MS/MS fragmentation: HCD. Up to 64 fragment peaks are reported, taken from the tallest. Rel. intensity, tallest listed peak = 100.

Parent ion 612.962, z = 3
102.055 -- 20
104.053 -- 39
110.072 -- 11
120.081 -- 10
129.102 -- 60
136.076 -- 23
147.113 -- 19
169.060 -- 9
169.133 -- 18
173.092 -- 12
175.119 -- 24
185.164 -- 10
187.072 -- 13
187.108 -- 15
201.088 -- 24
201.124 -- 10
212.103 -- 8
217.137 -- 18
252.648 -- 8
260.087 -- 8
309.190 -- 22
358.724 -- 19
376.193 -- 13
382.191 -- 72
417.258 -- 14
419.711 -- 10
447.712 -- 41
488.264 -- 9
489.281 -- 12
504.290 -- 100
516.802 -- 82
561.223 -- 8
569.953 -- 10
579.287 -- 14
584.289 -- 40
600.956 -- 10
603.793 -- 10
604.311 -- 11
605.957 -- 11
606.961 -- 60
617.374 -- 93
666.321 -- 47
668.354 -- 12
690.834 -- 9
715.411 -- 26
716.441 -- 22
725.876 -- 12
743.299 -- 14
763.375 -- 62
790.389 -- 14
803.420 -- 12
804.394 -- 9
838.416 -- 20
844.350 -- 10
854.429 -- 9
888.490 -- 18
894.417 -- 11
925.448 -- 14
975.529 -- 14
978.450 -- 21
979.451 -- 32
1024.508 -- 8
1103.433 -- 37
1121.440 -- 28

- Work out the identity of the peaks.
  y1 = 147.113; y3 = 417.258; y4 = 504.290; y4²⁺ = 252.648; y5 = 617.374; y5²⁺ = 309.190; y6 = 716.441; y6²⁺ = 358.724; y8 = 888.490; y9 = 975.529; y9²⁺ = 488.264; y11²⁺ = 604.311; y12²⁺ = 668.354; y13²⁺ = 725.876; y14²⁺ = 790.389; y16²⁺ = 854.429; y16³⁺ = 569.953; b2 = 187.072; b11 = 1121.440; b11²⁺ = 561.223; y1-H2O = 129.102; b2-H2O = 169.060; b7-H2O = 743.299; b8-H2O = 844.350; b11-H2O = 1103.433; a1 = 102.055; precursor-H2O³⁺ = 606.961; int AE-CO = 173.092; int AE = 201.088; int LS = 201.124; int SGD = 260.087; Imm-M = 104.053

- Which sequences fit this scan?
  EGAEDKMTSGDVLSNRK [secure]